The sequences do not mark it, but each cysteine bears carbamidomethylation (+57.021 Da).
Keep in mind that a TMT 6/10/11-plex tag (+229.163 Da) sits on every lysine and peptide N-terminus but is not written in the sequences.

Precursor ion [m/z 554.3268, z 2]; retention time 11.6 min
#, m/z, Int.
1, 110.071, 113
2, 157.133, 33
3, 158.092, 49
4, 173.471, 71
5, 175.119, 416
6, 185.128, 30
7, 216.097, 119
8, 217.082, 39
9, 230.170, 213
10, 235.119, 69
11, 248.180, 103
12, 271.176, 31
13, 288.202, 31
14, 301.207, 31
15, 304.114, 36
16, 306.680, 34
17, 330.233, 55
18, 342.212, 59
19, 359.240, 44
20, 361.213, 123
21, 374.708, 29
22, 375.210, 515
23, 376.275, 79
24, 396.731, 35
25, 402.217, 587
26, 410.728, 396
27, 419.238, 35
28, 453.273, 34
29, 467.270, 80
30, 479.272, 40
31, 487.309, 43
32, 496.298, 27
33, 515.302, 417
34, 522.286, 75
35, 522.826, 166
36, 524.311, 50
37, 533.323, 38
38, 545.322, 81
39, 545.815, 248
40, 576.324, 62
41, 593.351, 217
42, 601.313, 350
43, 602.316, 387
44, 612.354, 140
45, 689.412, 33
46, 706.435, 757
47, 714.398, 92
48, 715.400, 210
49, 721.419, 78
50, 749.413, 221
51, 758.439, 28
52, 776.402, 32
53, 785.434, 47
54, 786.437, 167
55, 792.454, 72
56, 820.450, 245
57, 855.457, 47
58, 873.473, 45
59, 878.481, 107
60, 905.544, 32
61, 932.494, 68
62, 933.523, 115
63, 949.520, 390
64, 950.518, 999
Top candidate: GDLPHAIR
ID confidence: very high, 99%
Molecular formula: C46[13C]4H83N14[15N]O13
Calculated mass: 1106.6399 Da
Mass error: -0.8 ppm
Intensity explained: 56%
Backbone bonds with an ion: 6 of 7
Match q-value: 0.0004
From protein: Nuclear movement protein nudC (CTHT_0060780, G0SF47)
Organism: Chaetomium thermophilum
Neutral mass: 1106.639 Da
Order not shown by the fragments: G1-D2
Annotated peaks: y1 = 175.119, y2 = 288.202, y3 = 359.240, y4 = 496.298, y5 = 593.351, y6 = 706.435, b2 = 402.217, b3 = 515.302, b4 = 612.354, b5 = 749.413, b5^2 = 375.210, b6 = 820.450, b6^2 = 410.728, b7^2 = 467.270, y1-NH3 = 158.092, y2-NH3 = 271.176, y3-NH3 = 342.212, y4-NH3 = 479.272, y5-NH3 = 576.324, y6-NH3 = 689.412, a3 = 487.309, a5 = 721.419, a6 = 792.454, prec-H2O^2 = 545.322, prec-NH3^2 = 545.815, AI-CO internal = 157.133, AI internal = 185.128, PH internal = 235.119, LPHA internal = 419.238, Imm-H = 110.071, intact tag = 230.170

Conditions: The biological source of the sample is Thermochaetoides thermophila. Digestion: trypsin. Instrument: Q Exactive Plus; fragmentation: HCD.